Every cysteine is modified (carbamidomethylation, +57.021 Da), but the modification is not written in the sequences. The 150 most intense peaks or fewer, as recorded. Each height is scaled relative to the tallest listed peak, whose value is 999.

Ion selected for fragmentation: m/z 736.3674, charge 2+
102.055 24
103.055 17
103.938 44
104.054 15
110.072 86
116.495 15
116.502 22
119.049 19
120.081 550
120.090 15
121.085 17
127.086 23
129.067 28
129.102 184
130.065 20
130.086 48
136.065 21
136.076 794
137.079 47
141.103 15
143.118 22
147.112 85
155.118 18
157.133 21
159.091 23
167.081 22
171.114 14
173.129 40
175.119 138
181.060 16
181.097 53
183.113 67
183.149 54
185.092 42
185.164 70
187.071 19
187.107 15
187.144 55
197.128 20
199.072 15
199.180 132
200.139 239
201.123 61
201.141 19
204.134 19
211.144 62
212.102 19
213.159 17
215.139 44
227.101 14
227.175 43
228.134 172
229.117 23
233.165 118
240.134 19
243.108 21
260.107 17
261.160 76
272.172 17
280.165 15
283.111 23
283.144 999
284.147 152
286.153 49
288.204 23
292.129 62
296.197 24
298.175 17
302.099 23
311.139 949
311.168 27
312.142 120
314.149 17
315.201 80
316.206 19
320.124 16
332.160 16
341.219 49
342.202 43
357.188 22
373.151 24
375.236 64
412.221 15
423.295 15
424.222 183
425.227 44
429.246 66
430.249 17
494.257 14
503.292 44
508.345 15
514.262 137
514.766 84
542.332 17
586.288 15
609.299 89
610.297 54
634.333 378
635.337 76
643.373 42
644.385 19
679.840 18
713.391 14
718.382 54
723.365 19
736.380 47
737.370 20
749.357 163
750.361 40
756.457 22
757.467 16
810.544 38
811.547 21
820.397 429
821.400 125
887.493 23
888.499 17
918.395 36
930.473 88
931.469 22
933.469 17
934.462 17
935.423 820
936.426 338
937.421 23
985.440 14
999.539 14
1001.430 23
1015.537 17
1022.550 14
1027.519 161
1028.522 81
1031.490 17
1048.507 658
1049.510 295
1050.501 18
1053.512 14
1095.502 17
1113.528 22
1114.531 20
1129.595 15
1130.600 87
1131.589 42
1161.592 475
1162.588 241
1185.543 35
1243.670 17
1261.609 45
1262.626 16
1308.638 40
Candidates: {"YFLLDADMQSLR": "99%"}
Mods: none | Molecular formula: C66H102N16O20S | Calculated monoisotopic mass: 1470.7177 Da | Precursor error: +1.7 ppm | Explained intensity: 69% | Cleavages seen: 10 of 11 | Precursor neutral mass: 1470.720 Da
Labelled peaks: a2 (283.14) | b2 (311.14) | y8 (935.42) | imm(Y) (136.08) | y9 (1048.51) | imm(F) (120.08) | y10 (1161.59) | y7 (820.40) | y5 (634.33) | y8 isotope (936.43) | y9 isotope (1049.51) | y10 isotope (1162.59) | b3 (424.22) | y6 (749.36) | a2 isotope (284.15) | y1 (175.12) | LL-CO internal (199.18) | y7 isotope (821.40) | b2 isotope (312.14) | FL-CO internal (233.17) | FL internal (261.16) | y5 isotope (635.34) | SL-H2O internal (183.11) | y3 (375.24) | SL internal (201.12) | imm(Y) isotope (137.08) | b3 isotope (425.23) | y4 (503.29) | LL internal (227.18) | LLD internal (342.20) | SL-CO internal (173.13) | y6 isotope (750.36) | y8-NH3 (918.40) | DAD internal (302.10) | LD internal (229.12) | y2 (288.20) | b6 (723.37) | DA internal (187.07) | MQ internal (260.11) | y9-NH3 (1031.49) | imm(F) isotope (121.09) | imm(M) (104.05)
Probable co-eluting peptide: NLINQMLTINPAK [z=2] - y1 (147.11) | b2 (228.13) | y3 (315.20) | b3 (341.22) | y4 (429.25) | y5 (542.33) | y6 (643.37) | y7 (756.46) | y10 (1129.60)

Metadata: Taxon: Mus musculus. Conditions of this sample: material: whole brain; genotype: wild type (Grb2 fl/fl control). Digestion of the proteins employed trypsin. Instrument and fragmentation method: Q Exactive Plus, HCD.